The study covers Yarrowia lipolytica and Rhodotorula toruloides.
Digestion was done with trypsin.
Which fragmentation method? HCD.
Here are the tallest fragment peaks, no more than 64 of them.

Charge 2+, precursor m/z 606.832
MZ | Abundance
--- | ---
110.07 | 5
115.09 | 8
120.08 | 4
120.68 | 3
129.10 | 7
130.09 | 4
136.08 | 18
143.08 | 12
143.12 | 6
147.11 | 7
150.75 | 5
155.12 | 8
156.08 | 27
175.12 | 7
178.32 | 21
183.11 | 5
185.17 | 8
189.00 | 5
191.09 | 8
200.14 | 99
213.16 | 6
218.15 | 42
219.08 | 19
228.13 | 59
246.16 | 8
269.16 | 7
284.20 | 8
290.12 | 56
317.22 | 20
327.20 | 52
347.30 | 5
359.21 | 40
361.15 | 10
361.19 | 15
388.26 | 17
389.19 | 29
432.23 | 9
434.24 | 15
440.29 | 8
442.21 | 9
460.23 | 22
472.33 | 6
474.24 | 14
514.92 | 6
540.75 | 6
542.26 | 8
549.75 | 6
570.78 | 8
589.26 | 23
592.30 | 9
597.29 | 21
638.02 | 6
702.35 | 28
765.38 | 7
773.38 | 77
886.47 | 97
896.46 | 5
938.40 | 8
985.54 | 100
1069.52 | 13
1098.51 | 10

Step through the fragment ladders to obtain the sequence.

With a charge of 2+, the precursor at m/z 606.832 amounts to 1211.649 Da as a neutral molecule.

From the C-terminus, the y series, with water plus one proton (19.018) as its origin:
y1 175.12: +156.10 = R
y3 359.21: +184.09 = a gap that fits P + S (order open)
y4 474.24: +115.03 = D
y5 589.26: +115.02 = D
y6 702.35: +113.09 = L/I
y7 773.38: +71.03 = A
y8 886.47: +113.09 = L/I
y9 985.54: +99.07 = V
Subtract the last y ion from the whole peptide (MH+): 227.12 = a gap that fits L/I + N, or Q + V (order open)

b ladder, read from the N-terminal end, beginning with a proton (1.007):
b2 228.13: +227.12 = a gap that fits A + R, or L/I + N, or Q + V (order open)
b3 327.20: +99.07 = V
b4 440.29: +113.09 = L/I

Sequence with mass gaps: [227.12]VLALDD[184.09]R. L = Leu or Ile.

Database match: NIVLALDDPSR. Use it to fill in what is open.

NI weighs 227.127, for the gap of 227.12.
PS weighs 184.085, for the gap of 184.09.
Calculated mass 1211.651 Da; observed 1211.649 Da.

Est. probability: 99%
Peak annotations: 175.12 is y1, 359.21 is y3, 474.24 is y4, 589.26 is y5, 702.35 is y6, 773.38 is y7, 886.47 is y8, 985.54 is y9, 228.13 is b2, 327.20 is b3, 440.29 is b4, 200.14 is a2, 185.17 is internal IV-28, 213.16 is internal IV